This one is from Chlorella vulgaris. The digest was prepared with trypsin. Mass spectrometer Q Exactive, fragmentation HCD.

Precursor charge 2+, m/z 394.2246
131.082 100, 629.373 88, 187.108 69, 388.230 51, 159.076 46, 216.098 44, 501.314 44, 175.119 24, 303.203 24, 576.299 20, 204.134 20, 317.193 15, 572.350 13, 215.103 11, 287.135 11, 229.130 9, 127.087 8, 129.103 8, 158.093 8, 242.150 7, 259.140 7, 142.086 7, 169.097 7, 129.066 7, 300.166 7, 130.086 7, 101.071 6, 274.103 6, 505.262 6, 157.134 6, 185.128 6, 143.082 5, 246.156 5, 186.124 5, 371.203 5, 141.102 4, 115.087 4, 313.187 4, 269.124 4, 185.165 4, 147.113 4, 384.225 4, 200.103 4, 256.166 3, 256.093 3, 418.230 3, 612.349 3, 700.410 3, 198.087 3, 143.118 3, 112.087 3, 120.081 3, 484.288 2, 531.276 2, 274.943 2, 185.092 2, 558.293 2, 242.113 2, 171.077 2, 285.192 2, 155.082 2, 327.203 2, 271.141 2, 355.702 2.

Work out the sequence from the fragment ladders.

Converting the precursor at m/z 394.2246 (2+) to neutral mass gives 786.435 Da.

y series (read from the C-terminus; start 19.018, water plus a proton):
y1 175.119: +156.101 = R
y2 246.156: +71.037 = A
y3 317.193: +71.037 = A
y4 388.230: +71.037 = A
y5 501.314: +113.084 = L/I
y6 572.350: +71.036 = A
y7 629.373: +57.023 = G
y8 700.410: +71.037 = A
Gap between the last y ion and the whole peptide (MH+): 87.03 = S

b ladder from the N-terminus, baseline proton = 1.007:
b2 159.076: +158.069 = a gap that fits A + S, or G + T (order open)
b3 216.098: +57.022 = G
b4 287.135: +71.037 = A

Match: SAGALAAAR, calculated mass 786.435 Da. The ladders do not distinguish L from I.

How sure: secure
Peak assignments: int(AG-28) = 101.071 | imm(R-17) = 112.087 | int(AA-28) = 115.087 | int(AG) = 129.066 | a2 = 131.082 | int(AA) = 143.082 | int(AL-28) = 157.134 | y1-17 = 158.093 | b2 = 159.076 | y1 = 175.119 | int(AL) = 185.128 | b3-18 = 198.087 | int(AGA) = 200.103 | b3 = 216.098 | y2-17 = 229.130 | int(GAL) = 242.150 | y2 = 246.156 | int(ALA) = 256.166 | a4 = 259.140 | b4-18 = 269.124 | b4 = 287.135 | y3-17 = 300.166 | int(AGAL) = 313.187 | y3 = 317.193 | int(ALAA) = 327.203 | y4-17 = 371.203 | y4 = 388.230 | y5-17 = 484.288 | y5 = 501.314 | y6 = 572.350 | y7-17 = 612.349 | y7 = 629.373 | y8 = 700.410